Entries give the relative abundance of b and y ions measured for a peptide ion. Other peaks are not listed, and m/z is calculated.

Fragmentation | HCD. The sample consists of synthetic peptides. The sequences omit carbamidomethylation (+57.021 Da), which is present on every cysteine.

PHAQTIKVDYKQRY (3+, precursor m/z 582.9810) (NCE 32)
m/z=182.081 I=11 ion=y_1
m/z=235.119 I=81 ion=b_2
m/z=268.135 I=1 ion=b_5 2+
m/z=297.672 I=3 ion=y_4 2+
m/z=306.156 I=7 ion=b_3
m/z=338.182 I=5 ion=y_2
m/z=379.203 I=26 ion=y_5 2+
m/z=434.215 I=6 ion=b_4
m/z=436.717 I=8 ion=y_6 2+
m/z=438.259 I=6 ion=b_8 2+
m/z=466.241 I=19 ion=y_3
m/z=486.251 I=13 ion=y_7 2+
m/z=495.772 I=7 ion=b_9 2+
m/z=535.262 I=11 ion=b_5
m/z=550.298 I=17 ion=y_8 2+
m/z=577.304 I=19 ion=b_10 2+
m/z=594.336 I=19 ion=y_4
m/z=606.840 I=6 ion=y_9 2+
m/z=648.346 I=12 ion=b_6
m/z=657.364 I=11 ion=y_10 2+
m/z=721.394 I=15 ion=y_11 2+
m/z=756.912 I=83 ion=y_12 2+
m/z=757.399 I=100 ion=y_5
m/z=776.441 I=4 ion=b_7
m/z=825.442 I=24 ion=y_13 2+
m/z=872.426 I=42 ion=y_6
m/z=971.495 I=27 ion=y_7
m/z=990.537 I=3 ion=b_9
m/z=1099.589 I=15 ion=y_8
m/z=1212.674 I=2 ion=y_9
m/z=1313.721 I=4 ion=y_10
m/z=1441.780 I=2 ion=y_11

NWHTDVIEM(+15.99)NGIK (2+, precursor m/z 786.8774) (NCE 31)
m/z=147.113 I=60 ion=y_1
m/z=260.197 I=19 ion=y_2
m/z=301.130 I=20 ion=b_2
m/z=317.218 I=24 ion=y_3
m/z=431.261 I=23 ion=y_4
m/z=438.188 I=96 ion=b_3
m/z=539.236 I=23 ion=b_4
m/z=578.297 I=24 ion=y_5
m/z=636.816 I=100 ion=y_11 2+
m/z=707.339 I=35 ion=y_6
m/z=753.331 I=29 ion=b_6
m/z=820.423 I=28 ion=y_7
m/z=919.492 I=25 ion=y_8
m/z=1034.519 I=45 ion=y_9
m/z=1135.566 I=88 ion=y_10
m/z=1142.494 I=20 ion=b_9
m/z=1272.625 I=29 ion=y_11

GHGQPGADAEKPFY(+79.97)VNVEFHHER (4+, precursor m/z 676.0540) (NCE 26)
m/z=175.119 I=5 ion=y_1
m/z=195.088 I=40 ion=b_2
m/z=252.109 I=7 ion=b_3
m/z=289.643 I=5 ion=y_4 2+
m/z=304.162 I=3 ion=y_2
m/z=363.178 I=11 ion=y_5 2+
m/z=380.168 I=30 ion=b_4
m/z=396.175 I=3 ion=b_9 2+
m/z=427.699 I=5 ion=y_6 2+
m/z=441.220 I=10 ion=y_3
m/z=512.549 I=2 ion=b_14 3+
m/z=534.242 I=5 ion=b_6
m/z=551.912 I=16 ion=y_12 3+
m/z=578.279 I=11 ion=y_4
m/z=594.610 I=6 ion=y_13 3+
m/z=605.279 I=5 ion=b_7
m/z=616.609 I=4 ion=b_17 3+
m/z=646.805 I=4 ion=b_13 2+
m/z=661.303 I=20 ion=y_15 3+
m/z=720.306 I=8 ion=b_8
m/z=725.348 I=14 ion=y_5
m/z=768.319 I=8 ion=b_14 2+
m/z=774.683 I=100 ion=y_19 3+
m/z=778.838 I=6 ion=y_11 2+
m/z=791.343 I=4 ion=b_9
m/z=817.854 I=6 ion=b_15 2+
m/z=827.364 I=67 ion=y_12 2+
m/z=836.376 I=40 ion=y_21 3+
m/z=874.875 I=8 ion=b_16 2+
m/z=891.412 I=6 ion=y_13 2+
m/z=920.386 I=18 ion=b_10
m/z=924.409 I=4 ion=b_17 2+
m/z=988.931 I=3 ion=b_18 2+
m/z=1048.481 I=3 ion=b_11
m/z=1067.502 I=4 ion=y_8
m/z=1112.994 I=4 ion=y_18 2+
m/z=1161.521 I=15 ion=y_19 2+